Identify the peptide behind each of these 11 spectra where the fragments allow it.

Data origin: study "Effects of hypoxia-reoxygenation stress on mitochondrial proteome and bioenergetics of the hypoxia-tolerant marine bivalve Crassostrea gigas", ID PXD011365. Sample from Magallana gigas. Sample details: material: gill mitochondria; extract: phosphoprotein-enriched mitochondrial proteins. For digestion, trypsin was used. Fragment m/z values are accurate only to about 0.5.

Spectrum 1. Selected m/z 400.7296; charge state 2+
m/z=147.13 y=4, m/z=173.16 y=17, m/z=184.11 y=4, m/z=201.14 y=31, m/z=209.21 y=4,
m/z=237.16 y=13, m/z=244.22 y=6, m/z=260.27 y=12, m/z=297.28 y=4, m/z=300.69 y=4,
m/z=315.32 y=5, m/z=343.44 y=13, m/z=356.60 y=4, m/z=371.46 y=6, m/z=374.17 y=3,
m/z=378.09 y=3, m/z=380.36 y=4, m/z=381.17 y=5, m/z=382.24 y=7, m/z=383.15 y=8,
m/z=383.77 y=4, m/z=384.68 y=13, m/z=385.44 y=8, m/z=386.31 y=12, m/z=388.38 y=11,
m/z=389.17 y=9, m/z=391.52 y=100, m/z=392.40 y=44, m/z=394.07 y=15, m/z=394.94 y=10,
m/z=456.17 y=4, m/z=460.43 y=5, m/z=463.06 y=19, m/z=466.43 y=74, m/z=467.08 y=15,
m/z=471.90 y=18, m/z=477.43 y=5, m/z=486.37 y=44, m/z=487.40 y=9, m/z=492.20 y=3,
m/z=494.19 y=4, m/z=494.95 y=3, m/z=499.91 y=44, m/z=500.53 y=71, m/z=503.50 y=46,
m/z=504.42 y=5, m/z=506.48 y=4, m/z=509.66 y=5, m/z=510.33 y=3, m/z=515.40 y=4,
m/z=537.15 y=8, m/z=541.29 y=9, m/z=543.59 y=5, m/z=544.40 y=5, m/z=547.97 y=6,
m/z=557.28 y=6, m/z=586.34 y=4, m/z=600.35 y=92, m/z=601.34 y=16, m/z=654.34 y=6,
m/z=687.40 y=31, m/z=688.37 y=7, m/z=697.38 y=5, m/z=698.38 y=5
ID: LSNPELK [0.90]
Mods: none
Molecular formula: C35H61N9O12
Theoretical neutral mass: 799.4440 Da
Residues whose order the peaks leave open: P4-E5
Labelled peaks:
* 147.13 = y1
* 260.27 = y2
* 486.37 = y4
* 600.35 = y5
* 687.40 = y6
* 201.14 = b2
* 315.32 = b3
* 541.29 = b5
* 654.34 = b6
* 173.16 = a2
* 391.52 = precursor-H2O 2+
* 487.40 = y4 isotope
* 601.34 = y5 isotope
* 688.37 = y6 isotope

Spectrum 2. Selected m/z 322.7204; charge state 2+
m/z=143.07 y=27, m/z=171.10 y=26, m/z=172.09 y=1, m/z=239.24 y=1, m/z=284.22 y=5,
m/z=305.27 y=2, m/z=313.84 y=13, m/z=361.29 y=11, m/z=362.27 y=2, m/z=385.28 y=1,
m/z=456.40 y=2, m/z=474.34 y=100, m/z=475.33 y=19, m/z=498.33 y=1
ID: not identified

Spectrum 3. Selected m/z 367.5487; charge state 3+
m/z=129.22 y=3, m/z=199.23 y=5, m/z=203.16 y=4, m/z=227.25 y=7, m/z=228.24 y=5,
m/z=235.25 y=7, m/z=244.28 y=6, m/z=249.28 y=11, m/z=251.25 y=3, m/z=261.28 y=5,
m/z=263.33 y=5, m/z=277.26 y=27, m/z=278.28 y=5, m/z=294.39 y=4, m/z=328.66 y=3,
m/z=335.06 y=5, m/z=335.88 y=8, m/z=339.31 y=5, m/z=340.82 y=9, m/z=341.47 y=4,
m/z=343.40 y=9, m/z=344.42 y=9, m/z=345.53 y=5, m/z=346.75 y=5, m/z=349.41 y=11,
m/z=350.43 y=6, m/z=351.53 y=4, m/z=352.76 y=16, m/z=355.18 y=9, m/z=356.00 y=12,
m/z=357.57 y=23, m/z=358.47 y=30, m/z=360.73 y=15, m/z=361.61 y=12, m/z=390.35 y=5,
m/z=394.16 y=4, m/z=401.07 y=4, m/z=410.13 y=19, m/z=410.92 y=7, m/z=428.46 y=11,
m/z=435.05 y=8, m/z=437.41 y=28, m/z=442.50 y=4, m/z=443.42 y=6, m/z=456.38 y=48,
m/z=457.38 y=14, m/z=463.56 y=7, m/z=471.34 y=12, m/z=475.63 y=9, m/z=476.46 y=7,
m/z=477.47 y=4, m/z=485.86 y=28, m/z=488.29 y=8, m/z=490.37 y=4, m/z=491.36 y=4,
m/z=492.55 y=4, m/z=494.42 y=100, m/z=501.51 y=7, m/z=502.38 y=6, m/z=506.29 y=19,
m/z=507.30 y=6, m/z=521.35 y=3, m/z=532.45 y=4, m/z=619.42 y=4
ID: LNELLKENK [0.40] or something unlisted [0.60]
Labelled peaks:
* 261.28 = y2
* 437.41 = y7 2+
* 494.42 = y8 2+

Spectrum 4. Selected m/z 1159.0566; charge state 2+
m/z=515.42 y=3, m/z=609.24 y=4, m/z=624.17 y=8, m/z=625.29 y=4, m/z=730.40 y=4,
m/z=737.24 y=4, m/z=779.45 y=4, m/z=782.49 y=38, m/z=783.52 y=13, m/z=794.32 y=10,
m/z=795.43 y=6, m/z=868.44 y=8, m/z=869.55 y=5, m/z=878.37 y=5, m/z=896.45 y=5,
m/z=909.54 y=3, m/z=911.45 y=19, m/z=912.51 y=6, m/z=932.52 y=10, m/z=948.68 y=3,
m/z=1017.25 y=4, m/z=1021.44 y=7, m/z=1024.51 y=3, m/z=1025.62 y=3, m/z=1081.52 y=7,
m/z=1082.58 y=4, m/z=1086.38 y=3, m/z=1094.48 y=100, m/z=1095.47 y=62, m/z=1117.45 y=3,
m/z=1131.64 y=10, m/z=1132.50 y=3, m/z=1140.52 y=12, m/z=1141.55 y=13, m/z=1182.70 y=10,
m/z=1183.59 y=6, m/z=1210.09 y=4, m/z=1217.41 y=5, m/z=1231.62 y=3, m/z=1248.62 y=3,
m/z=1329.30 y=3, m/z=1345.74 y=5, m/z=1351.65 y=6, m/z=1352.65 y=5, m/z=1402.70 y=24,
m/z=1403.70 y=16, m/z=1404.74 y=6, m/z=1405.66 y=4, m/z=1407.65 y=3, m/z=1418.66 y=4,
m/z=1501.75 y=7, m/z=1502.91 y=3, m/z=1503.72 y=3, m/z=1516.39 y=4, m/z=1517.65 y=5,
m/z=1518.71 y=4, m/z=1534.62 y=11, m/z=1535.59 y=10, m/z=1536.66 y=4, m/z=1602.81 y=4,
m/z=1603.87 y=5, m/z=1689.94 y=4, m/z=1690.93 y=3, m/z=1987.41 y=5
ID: no reliable match

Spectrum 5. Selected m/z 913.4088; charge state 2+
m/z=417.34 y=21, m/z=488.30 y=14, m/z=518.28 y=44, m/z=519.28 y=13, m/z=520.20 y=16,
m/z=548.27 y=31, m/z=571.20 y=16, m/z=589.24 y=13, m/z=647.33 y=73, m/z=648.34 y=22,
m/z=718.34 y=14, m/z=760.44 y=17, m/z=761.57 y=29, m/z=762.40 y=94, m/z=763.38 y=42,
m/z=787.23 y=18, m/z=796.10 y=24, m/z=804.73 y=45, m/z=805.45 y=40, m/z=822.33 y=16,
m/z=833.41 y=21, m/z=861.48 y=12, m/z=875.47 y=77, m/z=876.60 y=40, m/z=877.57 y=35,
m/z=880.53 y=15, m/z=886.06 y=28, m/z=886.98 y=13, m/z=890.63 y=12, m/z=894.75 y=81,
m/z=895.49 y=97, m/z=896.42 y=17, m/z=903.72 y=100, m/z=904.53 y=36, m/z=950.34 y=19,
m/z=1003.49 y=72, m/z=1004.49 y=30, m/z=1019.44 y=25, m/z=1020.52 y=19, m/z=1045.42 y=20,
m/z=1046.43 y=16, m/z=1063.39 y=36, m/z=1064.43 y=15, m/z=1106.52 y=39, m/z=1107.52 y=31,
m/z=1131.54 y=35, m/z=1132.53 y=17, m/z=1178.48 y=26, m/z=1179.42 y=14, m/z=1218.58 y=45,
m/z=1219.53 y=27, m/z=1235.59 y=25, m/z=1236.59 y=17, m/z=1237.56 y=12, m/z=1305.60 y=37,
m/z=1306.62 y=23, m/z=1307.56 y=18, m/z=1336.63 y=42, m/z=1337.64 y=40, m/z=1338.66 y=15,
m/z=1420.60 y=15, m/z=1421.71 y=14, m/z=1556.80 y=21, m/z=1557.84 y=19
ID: unknown

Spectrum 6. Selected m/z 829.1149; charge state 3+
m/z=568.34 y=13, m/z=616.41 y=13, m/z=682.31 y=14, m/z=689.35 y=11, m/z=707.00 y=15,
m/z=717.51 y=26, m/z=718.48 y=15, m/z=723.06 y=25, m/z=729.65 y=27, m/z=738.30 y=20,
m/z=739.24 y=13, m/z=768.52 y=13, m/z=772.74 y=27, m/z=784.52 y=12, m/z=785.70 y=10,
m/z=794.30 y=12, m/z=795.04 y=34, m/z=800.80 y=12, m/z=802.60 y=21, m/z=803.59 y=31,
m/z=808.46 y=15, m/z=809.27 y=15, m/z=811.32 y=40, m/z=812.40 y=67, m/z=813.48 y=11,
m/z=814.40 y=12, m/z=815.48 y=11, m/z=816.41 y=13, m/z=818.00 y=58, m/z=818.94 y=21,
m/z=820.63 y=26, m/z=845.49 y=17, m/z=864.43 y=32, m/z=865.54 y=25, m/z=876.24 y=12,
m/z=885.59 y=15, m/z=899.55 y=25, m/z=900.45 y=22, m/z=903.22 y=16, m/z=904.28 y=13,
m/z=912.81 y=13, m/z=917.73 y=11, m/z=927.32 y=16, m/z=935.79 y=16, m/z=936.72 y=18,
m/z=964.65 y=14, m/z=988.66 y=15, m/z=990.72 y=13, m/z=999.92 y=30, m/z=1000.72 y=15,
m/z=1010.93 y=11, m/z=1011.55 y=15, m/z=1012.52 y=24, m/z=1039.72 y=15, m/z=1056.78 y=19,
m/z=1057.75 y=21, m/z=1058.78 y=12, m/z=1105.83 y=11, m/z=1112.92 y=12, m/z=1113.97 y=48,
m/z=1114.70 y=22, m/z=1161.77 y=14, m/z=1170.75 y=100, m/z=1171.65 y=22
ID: LFNITVLDKEATEFFTNEILK [0.55] or LHRFYVVLNSQQNASHFLRR [0.20] or something unlisted [0.25]
Labelled peaks for the leading candidate:
* 616.41 = y5
* 717.51 = y6
* 864.43 = y7
* 1011.55 = y8
* 811.32 = b14 2+
* 935.79 = b16 2+
* 1113.97 = b19 2+
* 899.55 = y15 2+ or b8-NH3
* 718.48 = y6 isotope

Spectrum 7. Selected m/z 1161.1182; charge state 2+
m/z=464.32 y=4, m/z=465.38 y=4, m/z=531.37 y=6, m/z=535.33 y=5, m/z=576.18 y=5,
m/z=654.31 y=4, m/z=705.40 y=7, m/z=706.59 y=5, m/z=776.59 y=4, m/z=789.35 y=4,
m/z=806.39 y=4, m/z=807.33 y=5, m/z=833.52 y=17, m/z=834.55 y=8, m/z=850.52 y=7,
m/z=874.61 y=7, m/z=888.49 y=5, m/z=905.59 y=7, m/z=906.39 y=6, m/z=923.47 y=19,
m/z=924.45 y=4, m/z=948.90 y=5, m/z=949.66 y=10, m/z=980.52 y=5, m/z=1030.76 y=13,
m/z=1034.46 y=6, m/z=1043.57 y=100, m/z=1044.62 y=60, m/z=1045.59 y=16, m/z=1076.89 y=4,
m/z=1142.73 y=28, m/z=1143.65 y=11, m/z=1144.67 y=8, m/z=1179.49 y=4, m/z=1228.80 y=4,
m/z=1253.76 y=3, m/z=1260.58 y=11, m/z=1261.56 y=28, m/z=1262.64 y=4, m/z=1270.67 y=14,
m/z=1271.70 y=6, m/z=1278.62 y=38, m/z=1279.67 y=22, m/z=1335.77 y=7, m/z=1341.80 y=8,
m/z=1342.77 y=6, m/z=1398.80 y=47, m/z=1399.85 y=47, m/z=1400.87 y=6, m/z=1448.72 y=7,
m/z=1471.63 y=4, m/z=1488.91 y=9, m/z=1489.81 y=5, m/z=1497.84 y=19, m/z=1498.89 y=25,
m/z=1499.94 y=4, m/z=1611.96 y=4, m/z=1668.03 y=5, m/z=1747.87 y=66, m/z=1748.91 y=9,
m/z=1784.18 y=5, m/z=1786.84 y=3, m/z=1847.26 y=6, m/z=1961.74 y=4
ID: unknown

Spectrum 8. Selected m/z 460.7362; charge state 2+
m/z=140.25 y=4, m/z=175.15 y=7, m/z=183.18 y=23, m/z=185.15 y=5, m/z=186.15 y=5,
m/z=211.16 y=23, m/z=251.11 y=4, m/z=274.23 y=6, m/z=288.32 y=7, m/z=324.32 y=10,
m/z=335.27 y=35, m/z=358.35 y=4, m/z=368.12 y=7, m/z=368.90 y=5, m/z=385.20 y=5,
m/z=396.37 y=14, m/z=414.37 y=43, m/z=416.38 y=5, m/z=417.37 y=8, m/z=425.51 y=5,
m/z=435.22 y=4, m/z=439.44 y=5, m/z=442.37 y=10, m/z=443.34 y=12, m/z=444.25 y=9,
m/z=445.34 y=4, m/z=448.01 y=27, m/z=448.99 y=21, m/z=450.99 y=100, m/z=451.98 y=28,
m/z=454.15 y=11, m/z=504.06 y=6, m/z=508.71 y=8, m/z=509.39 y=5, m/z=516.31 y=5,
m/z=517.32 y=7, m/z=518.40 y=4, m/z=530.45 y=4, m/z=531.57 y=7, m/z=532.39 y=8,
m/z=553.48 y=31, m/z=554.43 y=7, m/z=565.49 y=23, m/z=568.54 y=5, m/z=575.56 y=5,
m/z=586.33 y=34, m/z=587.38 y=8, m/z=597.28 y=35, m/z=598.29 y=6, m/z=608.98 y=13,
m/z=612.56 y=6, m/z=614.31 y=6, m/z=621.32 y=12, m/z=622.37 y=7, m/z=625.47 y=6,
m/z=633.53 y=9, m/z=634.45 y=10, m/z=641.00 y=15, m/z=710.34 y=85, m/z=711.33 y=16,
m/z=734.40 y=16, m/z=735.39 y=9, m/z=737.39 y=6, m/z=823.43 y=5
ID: LPFDC[Carbamidomethyl]IR [0.40] or PIIFDC[Carbamidomethyl]R [0.30] or something unlisted [0.30]
Labelled peaks for the leading candidate:
* 175.15 = y1
* 288.32 = y2
* 448.01 = y3
* 710.34 = y5
* 211.16 = b2
* 358.35 = b3
* 633.53 = b5
* 183.18 = a2
* 711.33 = y5 isotope

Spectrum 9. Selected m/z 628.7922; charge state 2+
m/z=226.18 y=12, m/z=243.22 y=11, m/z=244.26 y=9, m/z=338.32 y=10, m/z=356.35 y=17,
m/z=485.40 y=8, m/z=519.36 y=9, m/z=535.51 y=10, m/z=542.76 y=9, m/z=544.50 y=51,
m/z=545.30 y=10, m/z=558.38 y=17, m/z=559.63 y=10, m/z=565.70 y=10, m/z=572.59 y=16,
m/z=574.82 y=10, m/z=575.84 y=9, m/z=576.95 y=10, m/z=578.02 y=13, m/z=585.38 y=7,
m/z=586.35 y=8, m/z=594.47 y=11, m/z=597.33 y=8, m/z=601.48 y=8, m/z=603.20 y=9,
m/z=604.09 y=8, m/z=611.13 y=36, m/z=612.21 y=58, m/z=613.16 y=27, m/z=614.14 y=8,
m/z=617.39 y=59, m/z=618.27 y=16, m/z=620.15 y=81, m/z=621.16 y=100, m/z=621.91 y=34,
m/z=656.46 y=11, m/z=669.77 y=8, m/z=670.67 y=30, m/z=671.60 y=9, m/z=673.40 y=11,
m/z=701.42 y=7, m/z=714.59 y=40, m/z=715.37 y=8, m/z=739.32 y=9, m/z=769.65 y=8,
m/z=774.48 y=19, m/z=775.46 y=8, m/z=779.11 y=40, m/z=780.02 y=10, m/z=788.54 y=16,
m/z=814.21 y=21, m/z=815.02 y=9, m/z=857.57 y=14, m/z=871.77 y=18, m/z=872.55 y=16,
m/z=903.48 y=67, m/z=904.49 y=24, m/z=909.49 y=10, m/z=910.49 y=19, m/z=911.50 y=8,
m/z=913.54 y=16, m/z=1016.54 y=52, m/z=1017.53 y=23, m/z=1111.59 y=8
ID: no reliable match

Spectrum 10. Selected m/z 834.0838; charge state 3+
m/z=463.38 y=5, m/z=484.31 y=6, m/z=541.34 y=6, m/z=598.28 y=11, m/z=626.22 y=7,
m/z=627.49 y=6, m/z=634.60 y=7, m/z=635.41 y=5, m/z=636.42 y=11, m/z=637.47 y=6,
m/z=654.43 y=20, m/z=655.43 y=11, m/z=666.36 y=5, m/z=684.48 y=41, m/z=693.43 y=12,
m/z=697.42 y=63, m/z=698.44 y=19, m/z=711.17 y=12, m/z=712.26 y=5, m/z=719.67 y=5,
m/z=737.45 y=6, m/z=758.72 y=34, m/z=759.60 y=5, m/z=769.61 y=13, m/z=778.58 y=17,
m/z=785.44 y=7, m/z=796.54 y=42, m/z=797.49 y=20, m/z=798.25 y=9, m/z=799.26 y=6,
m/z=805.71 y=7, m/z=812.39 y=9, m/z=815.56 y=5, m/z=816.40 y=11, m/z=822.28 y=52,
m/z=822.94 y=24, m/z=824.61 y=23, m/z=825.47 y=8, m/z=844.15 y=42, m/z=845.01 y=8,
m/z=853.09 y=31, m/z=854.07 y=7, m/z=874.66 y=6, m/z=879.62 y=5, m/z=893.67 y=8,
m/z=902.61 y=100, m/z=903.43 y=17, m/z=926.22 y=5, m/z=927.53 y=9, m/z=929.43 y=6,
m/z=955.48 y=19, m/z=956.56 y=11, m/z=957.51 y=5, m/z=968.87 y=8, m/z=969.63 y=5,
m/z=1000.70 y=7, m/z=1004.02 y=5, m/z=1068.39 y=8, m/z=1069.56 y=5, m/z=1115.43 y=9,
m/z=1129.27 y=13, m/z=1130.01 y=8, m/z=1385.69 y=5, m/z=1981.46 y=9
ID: no confident match

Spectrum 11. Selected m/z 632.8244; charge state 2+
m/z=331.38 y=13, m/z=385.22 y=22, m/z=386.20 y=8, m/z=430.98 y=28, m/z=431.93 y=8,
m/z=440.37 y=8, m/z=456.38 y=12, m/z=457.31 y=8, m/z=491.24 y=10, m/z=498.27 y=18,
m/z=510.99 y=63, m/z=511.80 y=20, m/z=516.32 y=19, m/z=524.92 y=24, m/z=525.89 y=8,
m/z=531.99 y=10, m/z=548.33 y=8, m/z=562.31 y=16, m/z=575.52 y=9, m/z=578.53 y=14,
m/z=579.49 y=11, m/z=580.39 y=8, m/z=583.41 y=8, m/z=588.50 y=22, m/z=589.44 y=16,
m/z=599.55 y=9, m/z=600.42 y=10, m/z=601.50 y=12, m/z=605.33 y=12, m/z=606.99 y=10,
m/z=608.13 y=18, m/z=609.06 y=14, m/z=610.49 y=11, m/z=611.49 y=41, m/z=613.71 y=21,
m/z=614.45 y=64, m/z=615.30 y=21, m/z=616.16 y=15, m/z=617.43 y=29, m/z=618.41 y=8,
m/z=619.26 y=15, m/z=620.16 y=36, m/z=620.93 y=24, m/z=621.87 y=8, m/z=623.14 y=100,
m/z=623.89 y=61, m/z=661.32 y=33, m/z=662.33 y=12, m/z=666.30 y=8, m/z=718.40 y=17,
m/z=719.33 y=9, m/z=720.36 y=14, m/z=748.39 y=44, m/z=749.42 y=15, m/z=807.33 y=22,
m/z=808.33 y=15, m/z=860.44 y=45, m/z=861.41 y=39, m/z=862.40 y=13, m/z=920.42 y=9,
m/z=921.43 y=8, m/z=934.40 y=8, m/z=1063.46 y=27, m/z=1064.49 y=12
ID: unknown